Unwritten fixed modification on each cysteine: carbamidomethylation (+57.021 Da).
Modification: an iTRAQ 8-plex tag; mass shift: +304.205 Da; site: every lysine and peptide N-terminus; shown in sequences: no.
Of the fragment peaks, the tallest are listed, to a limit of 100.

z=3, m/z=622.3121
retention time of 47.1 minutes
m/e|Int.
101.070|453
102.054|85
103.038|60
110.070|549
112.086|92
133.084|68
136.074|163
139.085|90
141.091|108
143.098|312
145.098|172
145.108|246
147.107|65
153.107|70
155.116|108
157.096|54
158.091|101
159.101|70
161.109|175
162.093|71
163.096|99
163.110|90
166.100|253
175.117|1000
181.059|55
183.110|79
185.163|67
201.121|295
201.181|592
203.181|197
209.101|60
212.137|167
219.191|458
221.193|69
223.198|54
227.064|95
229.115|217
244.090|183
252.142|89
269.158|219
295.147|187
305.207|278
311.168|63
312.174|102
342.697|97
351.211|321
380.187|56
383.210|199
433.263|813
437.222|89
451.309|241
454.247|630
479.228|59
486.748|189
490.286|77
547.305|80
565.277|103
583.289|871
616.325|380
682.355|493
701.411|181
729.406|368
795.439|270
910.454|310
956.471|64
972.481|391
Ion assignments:
101.070 → immonium Q
102.054 → immonium E
110.070 → immonium H
112.086 → immonium R-NH3
158.091 → y(1)-NH3
175.117 → y(1)
201.121 → internal-DL-CO
209.101 → internal-AH
229.115 → internal-DL
244.090 → internal-QD
295.147 → y(2)-NH3
305.207 → cleaved tag
312.174 → y(2)
383.210 → y(3)
433.263 → b(1)
437.222 → y(4)-NH3
454.247 → y(4)
490.286 → b(2)
547.305 → b(3)
565.277 → y(5)-H2O
583.289 → y(5)
616.325 → b(4)-H3PO4
682.355 → y(6)
729.406 → b(5)-H3PO4
795.439 → y(7)
910.454 → y(8)
Proposed peptide: QGGS[+79.9663]LQDLVEAAHR [high]
Molecular formula: C68[13C]7H126N24[15N]O28P; Monoisotopic mass: 1863.9147 Da; Mass error: -0.1 ppm; Matched intensity: 58%; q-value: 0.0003; Measured neutral mass: 1863.914 Da

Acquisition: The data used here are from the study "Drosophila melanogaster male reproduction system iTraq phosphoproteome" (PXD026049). Sample from Drosophila melanogaster. Experimental condition: material: male reproductive system (testis, accessory gland, ejaculatory duct, ejaculatory bulb); extract: TiO2 phosphopeptide enrichment; mixed conditions: Wolbachia wMel-infected and uninfected males, 3 replicates each. The proteins were cleaved with trypsin. The fragmentation method was HCD, and the measurements were made on Q Exactive HF.